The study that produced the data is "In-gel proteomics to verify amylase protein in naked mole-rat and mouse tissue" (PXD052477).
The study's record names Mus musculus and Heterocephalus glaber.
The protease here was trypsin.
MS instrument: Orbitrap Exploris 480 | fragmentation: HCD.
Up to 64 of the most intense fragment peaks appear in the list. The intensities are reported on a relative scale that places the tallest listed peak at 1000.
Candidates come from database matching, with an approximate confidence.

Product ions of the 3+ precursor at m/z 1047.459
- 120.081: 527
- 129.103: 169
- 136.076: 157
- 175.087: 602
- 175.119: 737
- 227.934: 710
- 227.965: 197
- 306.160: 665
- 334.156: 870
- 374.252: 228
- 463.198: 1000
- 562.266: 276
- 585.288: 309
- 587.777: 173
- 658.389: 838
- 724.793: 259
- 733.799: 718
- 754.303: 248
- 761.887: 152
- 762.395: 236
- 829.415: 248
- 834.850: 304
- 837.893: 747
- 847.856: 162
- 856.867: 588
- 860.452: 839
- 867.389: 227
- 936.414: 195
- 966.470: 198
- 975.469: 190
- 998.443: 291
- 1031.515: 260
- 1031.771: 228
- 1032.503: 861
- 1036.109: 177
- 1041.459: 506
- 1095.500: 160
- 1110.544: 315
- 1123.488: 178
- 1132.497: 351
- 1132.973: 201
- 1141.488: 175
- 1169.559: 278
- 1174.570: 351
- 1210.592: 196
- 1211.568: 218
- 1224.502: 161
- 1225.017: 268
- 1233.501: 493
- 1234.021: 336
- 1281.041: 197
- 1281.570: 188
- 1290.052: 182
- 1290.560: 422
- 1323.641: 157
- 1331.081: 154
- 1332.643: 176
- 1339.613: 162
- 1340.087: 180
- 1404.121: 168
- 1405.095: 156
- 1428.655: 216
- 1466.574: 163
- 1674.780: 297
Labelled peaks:
120.08  F immonium
136.08  Y immonium
175.12  y1
306.16  a2
334.16  b2
463.20  b3
562.27  b4
585.29  y10^2
658.39  y5
724.79  b12-H2O^2
733.80  b12^2
762.40  b6
837.89  y15^2
860.45  y7
936.41  y25^3
975.47  y8
998.44  y26^3
1032.50  y9
1041.46  precursor-H2O^3
1123.49  y20-H2O^2
1132.50  y20^2
1169.56  y10
1224.50  y22-H2O^2
1225.02  y22-NH3^2
1233.50  y22^2
1281.04  y23-H2O^2
1290.05  y23^2
1290.56  y23^2 M+1
1331.08  y24-NH3^2
1332.64  y11
1404.12  y25^2
1466.57  b12
1674.78  y15
First choice: FWEVISDEHGIDPTGSYHGDSDLQLER and a calcium ion in place of two protons (+37.947 Da), position not fixed by the fragments
Confidence: probable
Observed mass: 3139.355 Da